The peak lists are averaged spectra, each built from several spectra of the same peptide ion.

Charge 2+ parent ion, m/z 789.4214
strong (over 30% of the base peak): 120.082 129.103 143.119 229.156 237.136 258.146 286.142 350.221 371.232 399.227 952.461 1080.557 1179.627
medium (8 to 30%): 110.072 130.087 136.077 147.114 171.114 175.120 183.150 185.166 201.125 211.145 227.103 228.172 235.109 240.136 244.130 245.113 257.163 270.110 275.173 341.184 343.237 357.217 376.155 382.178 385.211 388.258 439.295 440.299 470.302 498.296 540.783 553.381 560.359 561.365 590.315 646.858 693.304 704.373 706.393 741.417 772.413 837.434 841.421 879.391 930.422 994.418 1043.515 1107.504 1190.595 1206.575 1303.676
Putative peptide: GIDIVKDMGGGFLQK [firm]
Mods: none; Explained intensity: 57%; From protein: PTS system mannose-specific EIID component (manZ, P69805); Residues: 173-187; Protein's organism: Escherichia coli; Order not fixed by the main ion series: G1-I2, G9-F12
Fragment matches: 147.114 y1, 275.173 y2, 388.258 y3, 706.393 y7, 837.434 y8, 952.461 y9, 1080.557 y10, 540.783 y10++, 1179.627 y11, 590.315 y11++, 646.858 y12++, 704.373 y13++, 171.114 b2, 286.142 b3, 399.227 b4, 498.296 b5, 741.417 b7, 1190.595 b12, 1303.676 b13, 129.103 y1-H2O, 130.087 y1-NH3, 257.163 y2-H2O, 371.232 y3-NH3, 143.119 a2, 258.146 a3, 470.302 a5, 228.172 int(VK), 244.130 int(KD), 120.082 Imm-F

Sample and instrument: The sample was prepared from Escherichia coli. These are HCD spectra.